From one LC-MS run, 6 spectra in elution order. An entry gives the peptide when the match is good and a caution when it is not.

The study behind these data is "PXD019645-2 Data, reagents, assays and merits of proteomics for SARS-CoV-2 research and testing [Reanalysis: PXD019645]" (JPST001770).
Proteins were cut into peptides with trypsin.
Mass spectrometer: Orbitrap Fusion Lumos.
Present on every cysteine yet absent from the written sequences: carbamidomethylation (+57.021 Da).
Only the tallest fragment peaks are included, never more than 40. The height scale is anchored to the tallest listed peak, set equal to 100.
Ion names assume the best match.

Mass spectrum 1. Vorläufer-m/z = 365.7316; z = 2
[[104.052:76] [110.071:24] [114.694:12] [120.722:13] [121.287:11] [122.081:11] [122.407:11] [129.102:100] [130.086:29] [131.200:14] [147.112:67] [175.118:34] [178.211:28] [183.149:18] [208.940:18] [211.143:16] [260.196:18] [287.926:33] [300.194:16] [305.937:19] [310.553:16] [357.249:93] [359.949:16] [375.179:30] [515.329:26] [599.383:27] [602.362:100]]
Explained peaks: nothing assigned
Rank 1: unidentified

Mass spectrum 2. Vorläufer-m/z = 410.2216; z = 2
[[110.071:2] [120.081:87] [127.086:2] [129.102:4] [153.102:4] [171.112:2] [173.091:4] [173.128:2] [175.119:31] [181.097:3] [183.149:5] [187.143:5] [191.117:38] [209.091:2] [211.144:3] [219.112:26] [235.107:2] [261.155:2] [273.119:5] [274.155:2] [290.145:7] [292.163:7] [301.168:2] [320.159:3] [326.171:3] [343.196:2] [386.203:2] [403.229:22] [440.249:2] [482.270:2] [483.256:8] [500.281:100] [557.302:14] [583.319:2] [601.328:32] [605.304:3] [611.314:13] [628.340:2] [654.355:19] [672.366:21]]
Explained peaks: nothing assigned
Rank 1: no confident match

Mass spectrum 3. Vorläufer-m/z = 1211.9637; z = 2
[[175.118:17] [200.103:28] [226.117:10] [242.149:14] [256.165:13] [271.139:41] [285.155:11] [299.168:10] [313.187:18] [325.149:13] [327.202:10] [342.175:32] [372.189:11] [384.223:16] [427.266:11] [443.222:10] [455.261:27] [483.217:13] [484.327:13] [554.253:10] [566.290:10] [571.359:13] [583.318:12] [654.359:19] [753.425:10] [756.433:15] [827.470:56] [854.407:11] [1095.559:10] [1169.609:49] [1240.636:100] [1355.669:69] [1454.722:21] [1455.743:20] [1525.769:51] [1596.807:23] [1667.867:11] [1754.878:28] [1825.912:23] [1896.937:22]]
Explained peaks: nothing assigned
Rank 1: no peptide assigned

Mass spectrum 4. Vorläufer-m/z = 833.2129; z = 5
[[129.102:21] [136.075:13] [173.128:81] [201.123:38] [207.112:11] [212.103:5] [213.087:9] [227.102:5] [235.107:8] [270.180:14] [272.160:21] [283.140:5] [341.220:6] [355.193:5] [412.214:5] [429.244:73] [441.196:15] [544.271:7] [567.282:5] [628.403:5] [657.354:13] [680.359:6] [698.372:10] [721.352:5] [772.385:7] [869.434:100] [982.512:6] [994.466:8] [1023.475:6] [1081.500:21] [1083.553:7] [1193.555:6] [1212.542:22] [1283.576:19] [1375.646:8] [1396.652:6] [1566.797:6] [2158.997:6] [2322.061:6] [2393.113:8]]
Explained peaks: nothing assigned
Rank 1: no peptide assigned

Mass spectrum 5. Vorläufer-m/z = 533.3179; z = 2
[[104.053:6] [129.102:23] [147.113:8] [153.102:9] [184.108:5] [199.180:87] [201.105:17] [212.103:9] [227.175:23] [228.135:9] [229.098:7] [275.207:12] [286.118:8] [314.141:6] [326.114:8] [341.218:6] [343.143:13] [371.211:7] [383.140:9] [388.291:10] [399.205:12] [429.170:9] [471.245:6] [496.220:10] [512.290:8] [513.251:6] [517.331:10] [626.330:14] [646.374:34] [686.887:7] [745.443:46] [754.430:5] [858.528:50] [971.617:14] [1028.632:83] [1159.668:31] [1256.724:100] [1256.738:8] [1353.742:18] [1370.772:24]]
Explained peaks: nothing assigned
Rank 1: none found

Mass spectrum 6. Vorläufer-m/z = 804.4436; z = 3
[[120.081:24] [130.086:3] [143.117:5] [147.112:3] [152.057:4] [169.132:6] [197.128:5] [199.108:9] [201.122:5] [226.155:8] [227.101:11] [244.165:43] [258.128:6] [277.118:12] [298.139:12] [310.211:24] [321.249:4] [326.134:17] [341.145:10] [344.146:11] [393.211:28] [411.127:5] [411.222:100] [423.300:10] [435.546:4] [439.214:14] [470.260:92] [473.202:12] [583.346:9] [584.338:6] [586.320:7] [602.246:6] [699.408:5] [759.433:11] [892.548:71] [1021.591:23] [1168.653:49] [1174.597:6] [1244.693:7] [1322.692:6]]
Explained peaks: nothing assigned
Rank 1: no peptide assigned